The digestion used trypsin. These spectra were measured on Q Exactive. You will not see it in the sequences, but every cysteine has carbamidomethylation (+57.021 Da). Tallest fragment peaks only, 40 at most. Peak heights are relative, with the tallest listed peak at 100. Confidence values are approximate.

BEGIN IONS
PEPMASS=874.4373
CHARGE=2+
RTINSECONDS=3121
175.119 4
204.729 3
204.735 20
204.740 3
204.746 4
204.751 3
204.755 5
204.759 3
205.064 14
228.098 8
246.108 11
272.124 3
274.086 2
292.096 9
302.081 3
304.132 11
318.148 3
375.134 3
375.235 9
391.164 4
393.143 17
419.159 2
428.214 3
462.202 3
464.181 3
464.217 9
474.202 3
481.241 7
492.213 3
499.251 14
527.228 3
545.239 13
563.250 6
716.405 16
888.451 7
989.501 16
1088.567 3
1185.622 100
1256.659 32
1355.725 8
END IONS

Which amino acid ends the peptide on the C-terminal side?
Residue: arginine (R).

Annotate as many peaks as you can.
ion	m/z
y1	175.119
y3	375.235
y6	716.405
y8	888.451
y9	989.501
y10	1088.567
y11	1185.622
y12	1256.659
y13	1355.725
b3	246.108
b4	393.143
b5	492.213
b6	563.250
b3-H2O	228.098
b4-H2O	375.134
b5-CH4SO	428.214
b5-H2O	474.202
b6-CH4SO	499.251
b6-H2O	545.239
a5	464.217
internal GM[Oxidation]	205.064
internal SGM[Oxidation]-H2O	274.086
internal SGM[Oxidation]	292.096
internal GM[Oxidation]V	304.132
internal M[Oxidation]VA	318.148
internal SGM[Oxidation]V	391.164

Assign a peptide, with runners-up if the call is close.
#1 TSGM[Oxidation]VAPVTGDNNISIR (very strong)

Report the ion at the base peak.
The ion y11 gives the peak at m/z 1185.622; it corresponds to the last 11 residues (PVTGDNNISIR), charge 1+.

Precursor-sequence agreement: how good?
The theoretical value, m/z 874.4358, yields a relative error of +1.7 ppm.